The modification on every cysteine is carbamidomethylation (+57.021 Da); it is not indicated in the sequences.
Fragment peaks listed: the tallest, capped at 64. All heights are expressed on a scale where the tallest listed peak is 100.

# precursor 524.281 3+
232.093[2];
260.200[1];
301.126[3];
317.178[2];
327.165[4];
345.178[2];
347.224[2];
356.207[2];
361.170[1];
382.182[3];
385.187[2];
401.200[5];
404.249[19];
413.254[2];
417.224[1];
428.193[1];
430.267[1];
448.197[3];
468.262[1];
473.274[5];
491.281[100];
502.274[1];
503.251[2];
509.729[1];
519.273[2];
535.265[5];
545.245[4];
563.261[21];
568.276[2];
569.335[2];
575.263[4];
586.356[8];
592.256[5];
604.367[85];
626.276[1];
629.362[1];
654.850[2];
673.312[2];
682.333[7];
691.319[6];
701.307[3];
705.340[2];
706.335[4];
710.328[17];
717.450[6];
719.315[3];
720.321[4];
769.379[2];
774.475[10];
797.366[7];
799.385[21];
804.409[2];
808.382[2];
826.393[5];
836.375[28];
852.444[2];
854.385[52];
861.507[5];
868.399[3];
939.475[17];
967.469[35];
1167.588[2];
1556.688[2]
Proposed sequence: YVHYFSGLLSGSIK (confidence 99%)
Chemical formula: C75H111N17O20
Bonds covered: 10 of 13
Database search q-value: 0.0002
Stretches of unproven order: Y1-V2, H3-Y4, I13-K14
Marked peaks: y2 260.20; y3 347.22; y4 404.25; y5 491.28; y6 604.37; y7 717.45; y8 774.48; y9 861.51; y12^2 654.85; b4 563.26; b5 710.33; b6 797.37; b7 854.39; b8 967.47; b10 1167.59; y5-H2O 473.27; y6-H2O 586.36; b3-H2O 382.18; b4-H2O 545.25; b7-H2O 836.38; a4 535.27; a5 682.33; a7 826.39; a8 939.48; int(SGS) 232.09; int(LSGS) 345.18; int(HYF) 448.20

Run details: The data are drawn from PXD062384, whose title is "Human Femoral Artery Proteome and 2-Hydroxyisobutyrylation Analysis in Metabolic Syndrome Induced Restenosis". The sample comes from Homo sapiens. Protein digestion was performed with trypsin. Spectra from timsTOF Pro. Peaks come from MaxQuant's processed lists, in which most multiply charged fragments are given as 1+.